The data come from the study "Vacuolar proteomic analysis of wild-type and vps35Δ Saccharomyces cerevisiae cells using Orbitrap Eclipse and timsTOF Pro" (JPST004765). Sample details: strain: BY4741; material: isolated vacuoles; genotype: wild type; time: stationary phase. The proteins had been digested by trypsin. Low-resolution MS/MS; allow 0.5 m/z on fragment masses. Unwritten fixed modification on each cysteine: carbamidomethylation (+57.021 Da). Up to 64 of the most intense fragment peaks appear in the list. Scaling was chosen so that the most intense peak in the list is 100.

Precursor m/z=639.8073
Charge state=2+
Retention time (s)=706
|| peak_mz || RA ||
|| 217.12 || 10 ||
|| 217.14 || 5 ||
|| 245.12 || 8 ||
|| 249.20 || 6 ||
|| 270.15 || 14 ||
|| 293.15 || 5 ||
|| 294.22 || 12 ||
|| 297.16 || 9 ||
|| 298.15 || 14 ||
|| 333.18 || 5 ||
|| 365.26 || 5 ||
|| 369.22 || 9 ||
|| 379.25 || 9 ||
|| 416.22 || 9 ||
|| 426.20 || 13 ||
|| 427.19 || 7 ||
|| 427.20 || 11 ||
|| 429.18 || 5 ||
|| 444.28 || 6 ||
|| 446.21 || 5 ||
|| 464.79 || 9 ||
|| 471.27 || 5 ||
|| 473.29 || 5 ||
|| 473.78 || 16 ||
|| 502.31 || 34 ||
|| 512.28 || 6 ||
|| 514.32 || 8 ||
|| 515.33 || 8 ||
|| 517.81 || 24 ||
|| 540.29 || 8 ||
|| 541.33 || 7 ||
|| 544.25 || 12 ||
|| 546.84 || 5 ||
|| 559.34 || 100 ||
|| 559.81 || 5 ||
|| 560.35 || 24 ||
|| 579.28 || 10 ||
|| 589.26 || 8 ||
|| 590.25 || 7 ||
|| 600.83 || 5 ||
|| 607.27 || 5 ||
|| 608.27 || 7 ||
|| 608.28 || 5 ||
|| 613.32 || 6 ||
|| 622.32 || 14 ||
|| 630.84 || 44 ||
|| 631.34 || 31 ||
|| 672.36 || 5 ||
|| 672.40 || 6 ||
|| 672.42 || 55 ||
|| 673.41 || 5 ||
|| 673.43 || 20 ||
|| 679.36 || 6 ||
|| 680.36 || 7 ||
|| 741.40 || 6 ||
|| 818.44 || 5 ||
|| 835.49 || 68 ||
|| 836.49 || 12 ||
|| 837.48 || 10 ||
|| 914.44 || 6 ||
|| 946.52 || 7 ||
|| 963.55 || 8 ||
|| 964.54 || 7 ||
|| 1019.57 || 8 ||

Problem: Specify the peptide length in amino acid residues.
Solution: It has 11 residues.

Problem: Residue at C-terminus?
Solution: K, lysine.

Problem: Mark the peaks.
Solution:
- 217.12: a2+
- 245.12: b2+
- 294.22: y2+
- 298.15: b3-H2O+
- 365.26: y3+
- 416.22: a4+
- 426.20: b4-H2O+
- 444.28: b4+
- 502.31: y4+
- 517.81: y9++
- 559.34: y5+
- 579.28: a5+
- 589.26: b5-H2O+
- 607.27: b5+
- 630.84: precursor-H2O++
- 672.42: y6+
- 673.41: y6+ M+1
- 818.44: y7-NH3+
- 835.49: y7+
- 836.49: y7+ M+1
- 914.44: b8+
- 946.52: y8-NH3+
- 963.55: y8+

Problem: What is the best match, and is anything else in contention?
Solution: EDAQYIGHAFK
Estimated probability: 99%

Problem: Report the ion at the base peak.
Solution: The peak at m/z 559.34 is y5+: the last 5 residues (GHAFK), charge 1+.

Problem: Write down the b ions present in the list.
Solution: b2, b4, b5 and b8.

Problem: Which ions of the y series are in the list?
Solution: y2, y3, y4, y5, y6, y7, y8 and y9.

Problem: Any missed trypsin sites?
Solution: It has none.